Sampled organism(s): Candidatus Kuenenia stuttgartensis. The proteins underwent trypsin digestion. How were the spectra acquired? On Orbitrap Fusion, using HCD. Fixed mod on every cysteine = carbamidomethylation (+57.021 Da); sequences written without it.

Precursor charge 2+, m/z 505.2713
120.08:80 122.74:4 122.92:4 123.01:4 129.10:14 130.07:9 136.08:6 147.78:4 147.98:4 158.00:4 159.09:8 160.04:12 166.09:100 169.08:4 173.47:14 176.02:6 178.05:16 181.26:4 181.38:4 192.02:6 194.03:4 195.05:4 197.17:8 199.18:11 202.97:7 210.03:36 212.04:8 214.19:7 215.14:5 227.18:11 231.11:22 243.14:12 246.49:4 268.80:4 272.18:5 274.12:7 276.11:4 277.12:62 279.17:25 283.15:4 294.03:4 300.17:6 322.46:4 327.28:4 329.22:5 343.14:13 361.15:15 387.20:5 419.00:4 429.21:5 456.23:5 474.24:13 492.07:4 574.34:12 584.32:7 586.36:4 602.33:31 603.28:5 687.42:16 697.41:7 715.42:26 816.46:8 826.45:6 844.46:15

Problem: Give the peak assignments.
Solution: 166.09 -> y1 +F; 329.22 -> b3 +KIS; 602.33 -> b5 +SW; 715.42 -> b6 +L; 844.46 -> b7 +E; 277.12 -> y2-H2O; 584.32 -> b5-H2O; 697.41 -> b6-H2O; 826.45 -> b7-H2O; 214.19 -> a2; 574.34 -> a5; 687.42 -> a6; 816.46 -> a7; 215.14 -> int LE-CO; 243.14 -> int LE; 272.18 -> int WL-CO; 274.12 -> int SW; 300.17 -> int WL; 343.14 -> int SSW-H2O; 361.15 -> int SSW; 387.20 -> int SWL; 429.21 -> int WLE; 474.24 -> int ISSW; 120.08 -> imm F; 159.09 -> imm W

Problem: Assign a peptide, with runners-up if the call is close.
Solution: KISSWLEF [very likely]

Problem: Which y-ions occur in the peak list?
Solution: y1.